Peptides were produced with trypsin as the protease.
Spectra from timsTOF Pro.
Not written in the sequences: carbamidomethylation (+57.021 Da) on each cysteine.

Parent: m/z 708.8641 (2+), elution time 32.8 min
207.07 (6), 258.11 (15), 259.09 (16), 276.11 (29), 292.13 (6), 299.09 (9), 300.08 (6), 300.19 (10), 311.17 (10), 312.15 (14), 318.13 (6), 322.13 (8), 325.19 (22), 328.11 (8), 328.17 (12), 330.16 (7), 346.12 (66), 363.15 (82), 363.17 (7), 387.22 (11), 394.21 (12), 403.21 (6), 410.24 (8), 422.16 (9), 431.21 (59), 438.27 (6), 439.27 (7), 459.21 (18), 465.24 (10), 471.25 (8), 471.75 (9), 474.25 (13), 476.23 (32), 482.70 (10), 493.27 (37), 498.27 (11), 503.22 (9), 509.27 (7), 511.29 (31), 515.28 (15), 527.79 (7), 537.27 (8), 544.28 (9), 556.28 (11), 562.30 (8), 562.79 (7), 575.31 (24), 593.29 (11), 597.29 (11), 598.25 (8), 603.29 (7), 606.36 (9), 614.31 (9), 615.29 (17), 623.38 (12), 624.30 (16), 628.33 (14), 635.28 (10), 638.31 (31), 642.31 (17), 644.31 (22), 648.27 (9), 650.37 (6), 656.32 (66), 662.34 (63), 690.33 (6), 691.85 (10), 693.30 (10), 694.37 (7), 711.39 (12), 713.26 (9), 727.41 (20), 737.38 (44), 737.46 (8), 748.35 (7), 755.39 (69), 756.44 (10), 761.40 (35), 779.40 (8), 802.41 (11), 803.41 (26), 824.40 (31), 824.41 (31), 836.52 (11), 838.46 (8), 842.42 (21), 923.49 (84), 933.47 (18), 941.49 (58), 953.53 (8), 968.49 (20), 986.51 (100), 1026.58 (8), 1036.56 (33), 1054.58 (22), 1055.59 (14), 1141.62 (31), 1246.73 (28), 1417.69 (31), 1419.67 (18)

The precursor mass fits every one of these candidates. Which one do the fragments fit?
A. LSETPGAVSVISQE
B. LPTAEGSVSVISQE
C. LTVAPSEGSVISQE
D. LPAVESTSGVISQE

A = LSETPGAVSVISQE. In terms of matched b and y ions, the counts are 15 for A, 12 for B, 10 for C and 8 for D.

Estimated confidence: 99%
What each peak is: 276.11 (y2), 363.15 (y3), 476.23 (y4), 575.31 (y5), 662.34 (y6), 761.40 (y7), 986.51 (y10), 330.16 (b3), 431.21 (b4), 656.32 (b7), 755.39 (b8), 842.42 (b9), 941.49 (b10), 1054.58 (b11), 1141.62 (b12), 258.11 (y2-H2O), 259.09 (y2-NH3), 346.12 (y3-NH3), 459.21 (y4-NH3), 968.49 (y10-H2O), 312.15 (b3-H2O), 638.31 (b7-H2O), 737.38 (b8-H2O), 824.41 (b9-H2O), 923.49 (b10-H2O), 1036.56 (b11-H2O), 1026.58 (a11), 300.19 (internal-SVI), 318.13 (internal-SET), 325.19 (internal-PGAV), 511.29 (internal-PGAVSV)